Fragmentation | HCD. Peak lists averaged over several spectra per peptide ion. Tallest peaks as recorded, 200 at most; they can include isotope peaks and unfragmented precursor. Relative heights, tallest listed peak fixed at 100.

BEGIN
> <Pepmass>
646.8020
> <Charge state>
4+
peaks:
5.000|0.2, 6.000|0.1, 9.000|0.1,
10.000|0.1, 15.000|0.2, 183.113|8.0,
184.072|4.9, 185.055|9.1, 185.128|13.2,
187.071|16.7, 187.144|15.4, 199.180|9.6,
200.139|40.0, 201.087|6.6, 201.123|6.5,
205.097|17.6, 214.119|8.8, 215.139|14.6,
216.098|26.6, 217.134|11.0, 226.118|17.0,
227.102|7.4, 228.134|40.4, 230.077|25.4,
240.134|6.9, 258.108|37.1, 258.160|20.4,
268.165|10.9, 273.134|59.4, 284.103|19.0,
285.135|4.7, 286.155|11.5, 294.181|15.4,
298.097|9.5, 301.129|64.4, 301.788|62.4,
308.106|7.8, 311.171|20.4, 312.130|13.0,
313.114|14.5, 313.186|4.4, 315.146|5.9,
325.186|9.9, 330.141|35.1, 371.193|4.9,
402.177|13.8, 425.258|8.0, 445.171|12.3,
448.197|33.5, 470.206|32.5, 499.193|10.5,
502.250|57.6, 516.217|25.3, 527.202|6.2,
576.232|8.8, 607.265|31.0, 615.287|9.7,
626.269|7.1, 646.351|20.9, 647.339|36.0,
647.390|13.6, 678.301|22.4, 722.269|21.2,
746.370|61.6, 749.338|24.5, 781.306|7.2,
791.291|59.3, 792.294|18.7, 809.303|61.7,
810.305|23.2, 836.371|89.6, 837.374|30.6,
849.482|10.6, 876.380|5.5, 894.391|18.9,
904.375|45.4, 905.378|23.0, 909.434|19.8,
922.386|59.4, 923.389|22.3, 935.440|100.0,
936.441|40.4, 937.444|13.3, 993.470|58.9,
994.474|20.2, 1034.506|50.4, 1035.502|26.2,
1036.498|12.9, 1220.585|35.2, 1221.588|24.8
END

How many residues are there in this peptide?
A total of 22 residues.

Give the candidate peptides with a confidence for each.
YHFC(cam)GGSLINSQWVVSAAHC(cam)YK, probability 99%

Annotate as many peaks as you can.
{"183.113": "internal SL-H2O", "200.139": "internal IN-CO", "201.123": "internal SL", "216.098": "internal SQ", "228.134": "internal IN", "258.160": "internal WV-CO", "273.134": "a2", "285.135": "internal HF", "286.155": "internal WV", "298.097": "internal HC(cam)", "301.129": "b2", "308.106": "internal FC(cam)", "312.130": "internal NSQ-H2O", "315.146": "internal QW", "330.141": "internal NSQ", "402.177": "internal SQW", "445.171": "internal HFC(cam)", "448.197": "b3", "470.206": "y3", "516.217": "internal NSQW", "607.265": "y4", "678.301": "y5", "722.269": "b6", "749.338": "y6", "781.306": "a7", "791.291": "b7-H2O", "792.294": "b7-H2O M+1", "809.303": "b7", "810.305": "b7 M+1", "836.371": "y7", "837.374": "y7 M+1", "894.391": "a8", "904.375": "b8-H2O", "905.378": "b8-H2O M+1", "922.386": "b8", "923.389": "b8 M+1", "935.440": "y8", "936.441": "y8 M+1", "937.444": "y8 M+2", "1034.506": "y9", "1035.502": "y9 M+1", "1036.498": "y9 M+2", "1220.585": "y10", "1221.588": "y10 M+1"}